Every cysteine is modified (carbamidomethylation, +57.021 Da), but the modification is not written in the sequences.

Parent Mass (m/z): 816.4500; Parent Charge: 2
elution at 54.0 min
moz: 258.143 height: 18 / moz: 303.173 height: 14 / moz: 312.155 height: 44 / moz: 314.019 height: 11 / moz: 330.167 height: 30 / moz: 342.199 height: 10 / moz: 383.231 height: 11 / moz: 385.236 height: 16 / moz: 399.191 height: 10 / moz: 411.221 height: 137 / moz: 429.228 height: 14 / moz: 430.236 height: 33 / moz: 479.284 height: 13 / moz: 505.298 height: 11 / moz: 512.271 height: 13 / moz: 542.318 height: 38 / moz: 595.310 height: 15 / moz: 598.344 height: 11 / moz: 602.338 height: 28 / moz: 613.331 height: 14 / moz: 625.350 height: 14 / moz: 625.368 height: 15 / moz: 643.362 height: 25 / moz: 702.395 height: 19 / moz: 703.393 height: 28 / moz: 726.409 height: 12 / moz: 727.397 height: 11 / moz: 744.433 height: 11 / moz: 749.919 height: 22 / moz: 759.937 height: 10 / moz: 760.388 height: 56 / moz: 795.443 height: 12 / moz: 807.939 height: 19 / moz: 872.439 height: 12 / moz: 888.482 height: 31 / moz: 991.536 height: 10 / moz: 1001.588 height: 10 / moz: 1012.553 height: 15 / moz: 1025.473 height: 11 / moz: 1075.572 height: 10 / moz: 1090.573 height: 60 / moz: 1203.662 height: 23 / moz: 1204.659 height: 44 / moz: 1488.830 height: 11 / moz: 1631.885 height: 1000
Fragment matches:
258.143  y2-H2O
312.155  b3-H2O
330.167  b3
411.221  b4-H2O
429.228  b4
542.318  b5
602.338  y11++
613.331  b12-H2O++
625.350  b6-H2O
643.362  b6
702.395  y13++
726.409  b7-H2O
749.919  y14-H2O++
760.388  y7
807.939  precursor-NH3++
888.482  y8
1090.573  y10
1203.662  y11
1631.885  precursor
Possible peptides:
1. DLTVLTTKGAENLEK (prob. 99%)
Elemental formula: C70H122N18O26
Calculated monoisotopic mass: 1630.8778 Da
Precursor error: +4.7 ppm
Explained intensity: 81%
Backbone bonds with an ion: 7 of 14
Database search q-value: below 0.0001
Neutral mass: 1630.885 Da
Order not fixed by the main ion series: D1-L2, G9-K15

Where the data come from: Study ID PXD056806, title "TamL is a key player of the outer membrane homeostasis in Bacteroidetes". Taxonomy: Flavobacterium johnsoniae. Digestion: trypsin. Instrument for these spectra: timsTOF Pro.